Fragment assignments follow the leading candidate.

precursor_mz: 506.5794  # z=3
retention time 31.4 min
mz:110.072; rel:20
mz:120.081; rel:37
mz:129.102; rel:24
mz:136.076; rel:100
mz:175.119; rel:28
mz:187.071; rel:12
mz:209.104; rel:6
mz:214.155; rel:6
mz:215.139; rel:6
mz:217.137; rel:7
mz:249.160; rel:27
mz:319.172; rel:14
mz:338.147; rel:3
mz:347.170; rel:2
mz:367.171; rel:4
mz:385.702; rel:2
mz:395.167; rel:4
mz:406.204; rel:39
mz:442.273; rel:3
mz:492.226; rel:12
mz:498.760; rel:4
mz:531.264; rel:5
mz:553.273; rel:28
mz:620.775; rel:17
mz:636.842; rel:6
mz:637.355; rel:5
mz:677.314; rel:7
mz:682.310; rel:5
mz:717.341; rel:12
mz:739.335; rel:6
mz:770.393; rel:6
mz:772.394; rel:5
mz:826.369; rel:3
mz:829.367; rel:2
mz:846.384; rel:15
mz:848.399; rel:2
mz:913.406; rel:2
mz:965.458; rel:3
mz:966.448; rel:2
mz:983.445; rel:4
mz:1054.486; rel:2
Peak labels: 175.119 y1; 319.172 y3; 406.204 y4; 553.273 y5; 682.310 y6; 739.335 y7; 826.369 y8; 913.406 y9; 965.458 b9; 187.071 internal GE; 120.081 F immonium; 136.076 Y immonium
Assignment: AKELYSSGEFSSGR (confidence 99%)
Precursor error: +0.4 ppm | Explained intensity: 56% | Bonds covered: 8 of 13 | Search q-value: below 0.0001 | From protein: Integrator complex subunit 4 (Ints4, Q8CIM8) | Protein's organism: Mus musculus | Residues the ladder does not order: A1-Y5, S12-G13

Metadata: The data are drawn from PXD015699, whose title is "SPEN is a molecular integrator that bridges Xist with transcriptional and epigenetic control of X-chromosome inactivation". The material is from Mus musculus. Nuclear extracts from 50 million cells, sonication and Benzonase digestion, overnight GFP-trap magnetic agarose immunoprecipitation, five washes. Recorded for this sample: material: nuclear extract; extract: GFP-trap immunoprecipitate. Cleavage enzyme: trypsin. Peptides were fragmented with HCD and the spectra were recorded on Q Exactive HF-X.